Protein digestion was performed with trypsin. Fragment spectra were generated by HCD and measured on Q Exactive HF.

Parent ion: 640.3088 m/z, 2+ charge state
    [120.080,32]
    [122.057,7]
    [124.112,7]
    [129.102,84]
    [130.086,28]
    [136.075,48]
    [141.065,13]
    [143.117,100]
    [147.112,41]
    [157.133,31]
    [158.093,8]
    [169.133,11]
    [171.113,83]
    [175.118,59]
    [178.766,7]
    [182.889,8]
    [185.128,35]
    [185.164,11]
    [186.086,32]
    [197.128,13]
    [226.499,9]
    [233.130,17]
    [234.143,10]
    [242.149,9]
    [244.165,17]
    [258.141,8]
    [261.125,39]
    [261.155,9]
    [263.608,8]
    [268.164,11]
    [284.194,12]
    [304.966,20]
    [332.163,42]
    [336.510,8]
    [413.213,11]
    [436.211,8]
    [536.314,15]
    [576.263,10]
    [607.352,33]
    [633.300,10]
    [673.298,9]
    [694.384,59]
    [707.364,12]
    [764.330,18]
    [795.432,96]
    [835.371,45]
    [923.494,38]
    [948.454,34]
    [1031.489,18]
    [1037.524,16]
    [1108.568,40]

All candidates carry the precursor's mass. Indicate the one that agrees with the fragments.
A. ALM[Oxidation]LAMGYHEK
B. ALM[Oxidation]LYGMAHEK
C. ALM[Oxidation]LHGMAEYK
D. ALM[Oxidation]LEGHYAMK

Answer A: ALM[Oxidation]LAMGYHEK. Count the b and y ions that match: 8 for A, 6 for B, 5 for C and 5 for D.

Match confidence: 99%
Fragment ions: y1-H2O at 129.10, immonium Y at 136.08, y7 at 835.37, b3 at 332.16, y1 at 147.11, b2 at 185.13, y8 at 948.45, a2 at 157.13, y1-NH3 at 130.09, y9-CH4SO at 1031.49, y6 at 764.33, b3-CH4SO at 268.16, y3 at 413.21, y5 at 633.30, y2-H2O at 258.14